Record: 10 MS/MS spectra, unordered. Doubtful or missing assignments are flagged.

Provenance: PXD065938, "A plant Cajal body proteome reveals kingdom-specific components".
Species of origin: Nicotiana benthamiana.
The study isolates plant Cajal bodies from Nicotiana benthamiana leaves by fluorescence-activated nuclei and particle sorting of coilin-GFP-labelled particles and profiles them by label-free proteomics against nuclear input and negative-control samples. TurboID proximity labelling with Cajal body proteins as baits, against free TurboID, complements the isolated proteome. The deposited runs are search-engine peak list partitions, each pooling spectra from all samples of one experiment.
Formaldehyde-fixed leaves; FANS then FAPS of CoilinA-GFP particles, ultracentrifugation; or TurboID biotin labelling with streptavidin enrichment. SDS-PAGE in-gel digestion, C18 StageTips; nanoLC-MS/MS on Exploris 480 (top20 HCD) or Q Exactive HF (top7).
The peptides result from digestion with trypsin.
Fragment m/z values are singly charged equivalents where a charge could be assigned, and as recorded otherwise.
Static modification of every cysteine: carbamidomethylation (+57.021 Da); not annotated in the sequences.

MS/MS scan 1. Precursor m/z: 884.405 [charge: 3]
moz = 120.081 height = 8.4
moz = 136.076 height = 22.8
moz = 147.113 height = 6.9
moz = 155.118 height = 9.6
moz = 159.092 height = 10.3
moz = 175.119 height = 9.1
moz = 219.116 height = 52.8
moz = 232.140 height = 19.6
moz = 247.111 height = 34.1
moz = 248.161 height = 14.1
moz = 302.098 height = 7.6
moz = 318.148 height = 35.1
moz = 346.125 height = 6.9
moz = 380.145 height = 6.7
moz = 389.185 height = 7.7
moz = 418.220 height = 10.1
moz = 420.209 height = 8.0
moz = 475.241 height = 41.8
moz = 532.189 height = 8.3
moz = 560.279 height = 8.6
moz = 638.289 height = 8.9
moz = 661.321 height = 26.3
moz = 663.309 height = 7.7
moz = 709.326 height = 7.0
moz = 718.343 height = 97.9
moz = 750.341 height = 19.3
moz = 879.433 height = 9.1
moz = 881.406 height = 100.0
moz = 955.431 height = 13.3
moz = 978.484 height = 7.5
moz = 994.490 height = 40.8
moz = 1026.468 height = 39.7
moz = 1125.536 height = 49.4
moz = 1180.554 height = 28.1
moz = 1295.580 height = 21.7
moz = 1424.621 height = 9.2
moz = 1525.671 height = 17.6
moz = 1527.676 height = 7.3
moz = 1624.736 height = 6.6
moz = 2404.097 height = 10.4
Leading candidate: M(ox)VAAGAEHTAAVTEDGELYGWGWGR picked at isotope +1 [high, 99%]
Chemical formula: C116H168N32O38S | Matched intensity: 85% | Measured neutral mass: 2650.193 Da (M+1 peak)
Peak assignments: immonium Y 136.08; immonium W 159.09; y1 175.12; a2 219.12; y2 232.14; b2 247.11; int(EDG) 302.10; b3 318.15; int(TED) 346.13; b4 389.19; y3 418.22; y4 475.24; y5 661.32; y6 718.34; y7 881.41; b10 955.43; y8 994.49; b11 1026.47; b12 1125.54; y10 1180.55; y11 1295.58; y12 1424.62; y13 1525.67; b16 1527.68; y14 1624.74; y23 2404.10

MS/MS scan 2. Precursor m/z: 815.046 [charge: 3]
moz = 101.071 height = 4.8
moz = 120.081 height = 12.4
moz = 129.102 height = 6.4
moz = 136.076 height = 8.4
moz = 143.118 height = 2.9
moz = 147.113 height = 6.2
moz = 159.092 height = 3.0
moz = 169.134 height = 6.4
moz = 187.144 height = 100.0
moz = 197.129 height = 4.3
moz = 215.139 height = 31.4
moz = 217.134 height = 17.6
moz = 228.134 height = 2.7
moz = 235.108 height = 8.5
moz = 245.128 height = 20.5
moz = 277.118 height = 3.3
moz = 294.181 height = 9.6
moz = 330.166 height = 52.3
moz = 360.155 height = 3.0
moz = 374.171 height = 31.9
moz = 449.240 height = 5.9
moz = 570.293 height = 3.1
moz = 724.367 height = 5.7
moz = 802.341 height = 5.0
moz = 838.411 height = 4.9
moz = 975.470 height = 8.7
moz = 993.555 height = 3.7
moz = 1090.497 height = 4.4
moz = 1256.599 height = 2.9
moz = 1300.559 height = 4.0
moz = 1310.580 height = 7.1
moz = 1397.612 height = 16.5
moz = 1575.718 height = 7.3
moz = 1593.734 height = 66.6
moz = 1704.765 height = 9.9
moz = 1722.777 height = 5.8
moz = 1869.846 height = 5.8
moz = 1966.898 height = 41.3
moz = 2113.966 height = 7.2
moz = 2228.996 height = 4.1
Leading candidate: TIDFPFEPVSGCDHNGPFEFK picked at isotope +3 [fairly high, 90%]
Chemical formula: C112H154N26O34S | Matched intensity: 59% | Measured neutral mass: 2442.116 Da (M+3 peak)
Peak assignments: immonium F 120.08; y1-H2O 129.10; y1 147.11; a2 187.14; b2-H2O 197.13; b2 215.14; int(FP-CO) 217.13; int(FP) 245.13; int(FE) 277.12; y2 294.18; b3 330.17; int(DFP) 360.16; int(PFE) 374.17; y4 570.29; y6 724.37; y7 838.41; y8 975.47; y9 1090.50

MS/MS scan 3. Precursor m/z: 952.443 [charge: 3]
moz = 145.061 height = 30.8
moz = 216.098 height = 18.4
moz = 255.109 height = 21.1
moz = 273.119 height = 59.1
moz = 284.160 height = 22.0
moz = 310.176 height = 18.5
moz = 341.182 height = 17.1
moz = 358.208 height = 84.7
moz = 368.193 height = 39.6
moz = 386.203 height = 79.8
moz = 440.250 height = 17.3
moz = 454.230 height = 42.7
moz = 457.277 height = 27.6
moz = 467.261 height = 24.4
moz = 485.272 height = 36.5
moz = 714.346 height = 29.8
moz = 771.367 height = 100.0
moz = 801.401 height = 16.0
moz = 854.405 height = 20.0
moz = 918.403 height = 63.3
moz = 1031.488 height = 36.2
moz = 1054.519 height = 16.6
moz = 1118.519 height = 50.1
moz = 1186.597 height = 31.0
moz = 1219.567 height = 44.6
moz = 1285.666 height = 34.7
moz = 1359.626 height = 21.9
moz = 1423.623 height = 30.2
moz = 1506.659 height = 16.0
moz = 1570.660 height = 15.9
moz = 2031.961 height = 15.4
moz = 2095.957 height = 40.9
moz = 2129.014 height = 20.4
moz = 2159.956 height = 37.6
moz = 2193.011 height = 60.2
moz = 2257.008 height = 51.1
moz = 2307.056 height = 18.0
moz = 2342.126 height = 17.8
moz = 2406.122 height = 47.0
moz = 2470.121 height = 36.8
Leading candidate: SGAGLVNPHAGPQVMGM(diox)TSLM(ox)GPYGSYK [low, 55%] / SGAGLVNPHAGPQVM(diox)GMTSLM(ox)GPYGSYK [very low, 35%]
The peaks do not settle the modification site.
Measured neutral mass: 2854.307 Da
Peak assignments (top candidate): b2 145.06; b3 216.10; b4-H2O 255.11; b4 273.12; y2 310.18; a5 358.21; b5-H2O 368.19; b5 386.20; y4 454.23; a6 457.28; b6-H2O 467.26; b6 485.27; y6 714.35; y7 771.37; y8-CH4SO 854.41; y8 918.40; y9 1031.49; y10-CH4SO 1054.52; y10 1118.52; b13 1186.60; y11 1219.57; b14 1285.67; y14-CH4SO 1506.66; y14 1570.66; y20-CH4SO 2095.96; y20 2159.96; y21-CH4SO 2193.01; y21 2257.01; y22-CH4SO 2307.06; y23-CH4SO 2406.12; y23 2470.12

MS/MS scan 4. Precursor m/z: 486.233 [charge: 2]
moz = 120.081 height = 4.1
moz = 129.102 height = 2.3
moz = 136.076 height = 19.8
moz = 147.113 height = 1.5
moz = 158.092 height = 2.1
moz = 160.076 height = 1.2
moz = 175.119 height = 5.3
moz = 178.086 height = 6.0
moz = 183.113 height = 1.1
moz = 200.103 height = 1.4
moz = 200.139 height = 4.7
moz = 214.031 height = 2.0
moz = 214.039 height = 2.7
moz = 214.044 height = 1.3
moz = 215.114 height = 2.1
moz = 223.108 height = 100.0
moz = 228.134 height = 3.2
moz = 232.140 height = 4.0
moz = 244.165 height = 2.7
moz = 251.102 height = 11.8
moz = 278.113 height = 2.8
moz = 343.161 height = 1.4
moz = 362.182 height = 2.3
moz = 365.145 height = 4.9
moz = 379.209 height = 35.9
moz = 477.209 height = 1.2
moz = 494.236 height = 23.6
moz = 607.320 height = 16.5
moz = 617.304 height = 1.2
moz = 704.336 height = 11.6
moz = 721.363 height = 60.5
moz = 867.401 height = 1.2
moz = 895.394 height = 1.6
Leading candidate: SYNLDFGR [high, 99%]
Chemical formula: C43H62N12O14 | Matched intensity: 93% | Measured neutral mass: 970.451 Da
Peak assignments: immonium F 120.08; immonium Y 136.08; y1-NH3 158.09; y1 175.12; int(NL-CO) 200.14; y2-NH3 215.11; a2 223.11; int(NL) 228.13; y2 232.14; b2 251.10; int(YN) 278.11; int(NLD) 343.16; y3-NH3 362.18; b3 365.15; y3 379.21; y4-NH3 477.21; y4 494.24; y5 607.32; y6-NH3 704.34; y6 721.36; y7-NH3 867.40

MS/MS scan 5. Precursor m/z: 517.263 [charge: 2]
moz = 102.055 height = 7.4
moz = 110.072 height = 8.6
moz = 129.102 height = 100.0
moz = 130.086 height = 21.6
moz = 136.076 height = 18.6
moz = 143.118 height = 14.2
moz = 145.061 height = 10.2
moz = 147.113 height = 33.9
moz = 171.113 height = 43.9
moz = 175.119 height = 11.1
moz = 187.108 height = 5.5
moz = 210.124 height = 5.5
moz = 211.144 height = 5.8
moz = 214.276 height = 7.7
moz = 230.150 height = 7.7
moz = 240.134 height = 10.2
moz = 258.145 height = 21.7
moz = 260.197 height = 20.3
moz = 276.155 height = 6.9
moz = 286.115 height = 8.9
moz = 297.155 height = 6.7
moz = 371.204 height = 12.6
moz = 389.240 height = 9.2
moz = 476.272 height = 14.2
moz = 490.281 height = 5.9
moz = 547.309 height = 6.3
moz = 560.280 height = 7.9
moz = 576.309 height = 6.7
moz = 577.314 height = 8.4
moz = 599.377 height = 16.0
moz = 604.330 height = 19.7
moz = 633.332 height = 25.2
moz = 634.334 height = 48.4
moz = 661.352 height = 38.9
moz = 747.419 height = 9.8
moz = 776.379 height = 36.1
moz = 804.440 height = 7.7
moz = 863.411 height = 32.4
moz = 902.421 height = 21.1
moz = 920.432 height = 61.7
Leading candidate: LGSN(deam)GGASEIK [high, 99%]
Chemical formula: C42H72N12O18 | Matched intensity: 69% | Measured neutral mass: 1032.511 Da
Peak assignments: immonium E 102.06; y1-H2O 129.10; y1-NH3 130.09; a2 143.12; int(GS) 145.06; y1 147.11; b2 171.11; a3 230.15; b3-H2O 240.13; b3 258.15; y2 260.20; y3 389.24; y4 476.27; y5 547.31; y6 604.33; y7 661.35; y8 776.38; y9 863.41; y10-H2O 902.42; y10 920.43

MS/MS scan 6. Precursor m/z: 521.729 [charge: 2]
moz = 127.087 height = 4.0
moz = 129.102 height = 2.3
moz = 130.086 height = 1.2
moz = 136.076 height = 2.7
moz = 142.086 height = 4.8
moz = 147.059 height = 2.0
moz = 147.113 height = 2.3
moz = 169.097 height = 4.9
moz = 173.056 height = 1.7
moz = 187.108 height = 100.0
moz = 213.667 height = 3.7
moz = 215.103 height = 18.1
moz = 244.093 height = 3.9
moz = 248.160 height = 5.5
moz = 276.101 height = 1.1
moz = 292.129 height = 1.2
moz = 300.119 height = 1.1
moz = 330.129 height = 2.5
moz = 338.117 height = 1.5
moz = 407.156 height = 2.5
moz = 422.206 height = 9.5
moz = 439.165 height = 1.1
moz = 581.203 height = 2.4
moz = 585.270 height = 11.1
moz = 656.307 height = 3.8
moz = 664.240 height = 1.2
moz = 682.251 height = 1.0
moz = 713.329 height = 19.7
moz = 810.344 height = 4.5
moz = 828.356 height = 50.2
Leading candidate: DVDAAYM(ox)NK [low, 45%] / DVDSAYMNK [very low, 15%]
Different peptides fit this precursor.
Measured neutral mass: 1041.443 Da
Peak assignments (top candidate): y1-H2O 129.10; y1-NH3 130.09; immonium Y 136.08; y1 147.11; a2 187.11; b2 215.10; b3 330.13; y6 713.33; y7-H2O 810.34; y7 828.36

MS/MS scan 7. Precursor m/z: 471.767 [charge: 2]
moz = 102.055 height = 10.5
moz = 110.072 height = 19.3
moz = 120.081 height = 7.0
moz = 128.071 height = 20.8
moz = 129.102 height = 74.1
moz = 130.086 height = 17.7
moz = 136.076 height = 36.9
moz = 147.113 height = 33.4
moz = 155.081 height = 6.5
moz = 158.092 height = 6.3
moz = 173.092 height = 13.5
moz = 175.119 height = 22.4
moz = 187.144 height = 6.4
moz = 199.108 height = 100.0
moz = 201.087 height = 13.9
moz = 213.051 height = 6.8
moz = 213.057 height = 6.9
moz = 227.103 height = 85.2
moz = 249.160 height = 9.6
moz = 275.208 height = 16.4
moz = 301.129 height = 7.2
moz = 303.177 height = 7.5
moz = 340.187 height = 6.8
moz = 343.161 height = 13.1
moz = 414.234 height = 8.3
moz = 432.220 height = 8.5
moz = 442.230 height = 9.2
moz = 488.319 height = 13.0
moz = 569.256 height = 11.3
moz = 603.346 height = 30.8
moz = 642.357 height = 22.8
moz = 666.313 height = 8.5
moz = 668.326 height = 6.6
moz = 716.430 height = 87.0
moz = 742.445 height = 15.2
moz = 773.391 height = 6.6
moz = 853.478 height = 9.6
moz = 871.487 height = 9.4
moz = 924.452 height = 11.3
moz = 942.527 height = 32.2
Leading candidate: (+26)-AEIDNVKK [very low, 25%]
Measured neutral mass: 941.519 Da
Peak assignments: immonium E 102.06; y1-H2O 129.10; y1-NH3 130.09; y1 147.11; a2 199.11; b2 227.10; y2 275.21; b3 340.19; int(IDN) 343.16; y7-H2O^2 414.23; int(IDNV) 442.23; y4 488.32; b5 569.26; y5 603.35; b6 668.33; y6 716.43; parent 942.53

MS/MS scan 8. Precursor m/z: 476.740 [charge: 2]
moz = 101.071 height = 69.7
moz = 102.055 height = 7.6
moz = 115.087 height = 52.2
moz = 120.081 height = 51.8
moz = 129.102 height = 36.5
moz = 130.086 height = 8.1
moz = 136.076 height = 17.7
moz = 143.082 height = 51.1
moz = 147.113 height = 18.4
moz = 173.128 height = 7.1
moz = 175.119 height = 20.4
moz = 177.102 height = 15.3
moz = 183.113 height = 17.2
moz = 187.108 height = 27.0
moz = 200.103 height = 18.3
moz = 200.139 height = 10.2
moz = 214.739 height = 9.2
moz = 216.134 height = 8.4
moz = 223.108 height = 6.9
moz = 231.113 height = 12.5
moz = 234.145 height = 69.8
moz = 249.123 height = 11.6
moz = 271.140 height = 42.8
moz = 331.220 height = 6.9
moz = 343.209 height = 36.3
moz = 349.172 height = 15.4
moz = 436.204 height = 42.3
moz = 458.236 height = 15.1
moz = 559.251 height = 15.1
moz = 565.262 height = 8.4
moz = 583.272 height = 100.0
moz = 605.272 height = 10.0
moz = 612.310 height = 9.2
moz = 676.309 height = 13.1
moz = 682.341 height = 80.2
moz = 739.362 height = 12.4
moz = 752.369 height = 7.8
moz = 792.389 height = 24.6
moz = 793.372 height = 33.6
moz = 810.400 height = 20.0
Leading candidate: AAQVFSDSK [medium, 75%]
Measured neutral mass: 951.465 Da
Peak assignments: immonium Q 101.07; a2 115.09; immonium F 120.08; y1-H2O 129.10; y1-NH3 130.09; b2 143.08; y1 147.11; int(AQ) 200.10; y2-H2O 216.13; y2 234.15; b3 271.14; y3 349.17; y4 436.20; y5-H2O 565.26; y5 583.27; y6 682.34; y7-H2O 792.39; y7-NH3 793.37; y7 810.40

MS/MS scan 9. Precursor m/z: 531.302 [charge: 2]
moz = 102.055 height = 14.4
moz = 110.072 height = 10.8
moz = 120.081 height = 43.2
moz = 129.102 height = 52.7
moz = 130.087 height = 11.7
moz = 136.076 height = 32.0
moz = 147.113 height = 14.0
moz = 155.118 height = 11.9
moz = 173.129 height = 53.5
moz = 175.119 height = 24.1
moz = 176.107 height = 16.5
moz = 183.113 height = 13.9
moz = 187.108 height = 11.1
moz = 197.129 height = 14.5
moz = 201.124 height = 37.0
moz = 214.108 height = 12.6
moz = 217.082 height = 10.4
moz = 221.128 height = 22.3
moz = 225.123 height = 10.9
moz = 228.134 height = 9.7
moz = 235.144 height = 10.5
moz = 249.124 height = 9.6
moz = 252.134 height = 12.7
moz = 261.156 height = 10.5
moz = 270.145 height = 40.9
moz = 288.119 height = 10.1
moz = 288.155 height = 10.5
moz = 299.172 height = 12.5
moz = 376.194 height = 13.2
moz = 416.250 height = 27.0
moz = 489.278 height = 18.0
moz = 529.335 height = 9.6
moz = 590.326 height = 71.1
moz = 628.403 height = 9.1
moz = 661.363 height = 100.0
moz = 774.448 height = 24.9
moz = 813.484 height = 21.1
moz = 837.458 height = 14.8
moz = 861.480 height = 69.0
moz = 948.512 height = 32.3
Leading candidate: LSSLATLNSR [medium, 75%]
Measured neutral mass: 1060.589 Da
Peak assignments: a2 173.13; y1 175.12; b2-H2O 183.11; b2 201.12; int(LN) 228.13; b3-H2O 270.15; b3 288.16; y3 376.19; y4 489.28; y5 590.33; y6 661.36; y7 774.45; y8 861.48; y9 948.51

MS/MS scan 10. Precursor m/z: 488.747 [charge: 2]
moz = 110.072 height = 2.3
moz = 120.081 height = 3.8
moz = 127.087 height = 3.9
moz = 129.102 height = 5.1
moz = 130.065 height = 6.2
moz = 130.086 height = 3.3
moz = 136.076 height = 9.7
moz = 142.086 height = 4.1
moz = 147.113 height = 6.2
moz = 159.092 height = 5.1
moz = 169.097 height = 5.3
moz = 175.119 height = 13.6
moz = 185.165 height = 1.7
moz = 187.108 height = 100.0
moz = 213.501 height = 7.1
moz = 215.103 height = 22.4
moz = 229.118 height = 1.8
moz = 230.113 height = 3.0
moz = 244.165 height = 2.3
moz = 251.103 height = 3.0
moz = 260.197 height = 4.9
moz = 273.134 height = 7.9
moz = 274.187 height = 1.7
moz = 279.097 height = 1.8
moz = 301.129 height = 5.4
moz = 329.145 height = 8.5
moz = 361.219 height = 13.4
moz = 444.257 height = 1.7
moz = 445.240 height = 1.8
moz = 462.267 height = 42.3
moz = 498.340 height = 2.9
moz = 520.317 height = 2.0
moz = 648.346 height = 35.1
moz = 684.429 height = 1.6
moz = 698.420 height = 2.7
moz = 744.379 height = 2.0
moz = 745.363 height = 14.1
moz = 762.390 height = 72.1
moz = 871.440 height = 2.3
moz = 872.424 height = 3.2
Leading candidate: DVNWTSVR [high, 99%]
Chemical formula: C42H65N13O14 | Matched intensity: 79% | Measured neutral mass: 975.479 Da
Peak assignments: immonium W 159.09; y1 175.12; a2 187.11; b2 215.10; int(NW-CO) 273.13; y2 274.19; int(NW) 301.13; b3 329.15; y3 361.22; y4-H2O 444.26; y4-NH3 445.24; y4 462.27; y5 648.35; y6-H2O 744.38; y6-NH3 745.36; y6 762.39